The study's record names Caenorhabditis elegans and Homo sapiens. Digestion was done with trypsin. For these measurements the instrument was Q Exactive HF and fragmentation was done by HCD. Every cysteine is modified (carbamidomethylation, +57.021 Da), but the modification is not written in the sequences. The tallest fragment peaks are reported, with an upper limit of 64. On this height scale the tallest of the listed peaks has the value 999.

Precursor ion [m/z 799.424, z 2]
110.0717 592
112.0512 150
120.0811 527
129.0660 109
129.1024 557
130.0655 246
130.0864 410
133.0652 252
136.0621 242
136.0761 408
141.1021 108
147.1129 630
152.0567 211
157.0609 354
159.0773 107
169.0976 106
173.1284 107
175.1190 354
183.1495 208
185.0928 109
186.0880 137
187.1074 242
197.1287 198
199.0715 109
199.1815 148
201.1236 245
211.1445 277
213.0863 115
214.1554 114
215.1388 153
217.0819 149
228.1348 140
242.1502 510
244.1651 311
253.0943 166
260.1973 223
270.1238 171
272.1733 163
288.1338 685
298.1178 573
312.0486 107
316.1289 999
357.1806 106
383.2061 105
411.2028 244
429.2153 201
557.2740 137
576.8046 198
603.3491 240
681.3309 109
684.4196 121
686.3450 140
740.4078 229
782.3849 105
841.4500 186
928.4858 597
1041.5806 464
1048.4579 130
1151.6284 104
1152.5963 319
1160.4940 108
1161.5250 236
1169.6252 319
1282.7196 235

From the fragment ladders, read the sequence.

A precursor at m/z 799.424 with charge 2+ means a neutral mass of 1596.833 Da.

Reading from the C-terminal end, the y series starts at water plus a proton (19.018):
y1 147.1129: +128.0951 = K
y2 260.1973: +113.0844 = L/I
y? 603.3491: +343.1518 = a gap, not read here
y? 740.4078: +137.0587 = H
y? 841.4500: +101.0422 = T
y? 928.4858: +87.0358 = S
y? 1041.5806: +113.0948 = L/I
y? 1169.6252: +128.0446 = Q
y? 1282.7196: +113.0944 = L/I
Remaining mass between the last y ion and MH+: 315.12 = a gap that may be E + W (this step gives no order)

b series | from N-terminus | start H+ (1.007):
b2 316.1289: +315.1216 = a gap that may be E + W (this step gives no order)
b3 429.2153: +113.0864 = L/I
b4 557.2740: +128.0587 = Q

That gives (315.1216 Da)LQLSTH(343.1518 Da)LK; these steps do not settle the rest. Mass does not tell L from I, so L stands for either.

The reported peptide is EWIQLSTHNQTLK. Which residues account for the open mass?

The gap of 315.1216 is EW, calculated 315.122.
The gap of 343.1518 is NQT, calculated 343.149.
Whole peptide: calculated 1596.826 Da, measured 1596.833.

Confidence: 0.99
Identified fragments:
* 316.1289 = b2
* 288.1338 = a2
* 147.1129 = y1
* 928.4858 = y8
* 110.0717 = immonium H
* 298.1178 = b2-H2O
* 129.1024 = y1-H2O
* 242.1502 = internal IQ
* 1041.5806 = y9
* 130.0864 = y1-NH3
* 1152.5963 = y10-NH3
* 1169.6252 = y10
* 201.1236 = internal LS
* 411.2028 = b3-H2O
* 603.3491 = y5
* 1282.7196 = y11
* 740.4078 = y6
* 260.1973 = y2
* 429.2153 = b3
* 197.1287 = internal TL-H2O
* 576.8046 = y10-NH3²⁺
* 841.4500 = y7
* 215.1388 = internal TL
* 557.2740 = b4
* 214.1554 = internal IQ-CO
* 173.1284 = internal LS-CO
* 1151.6284 = y10-H2O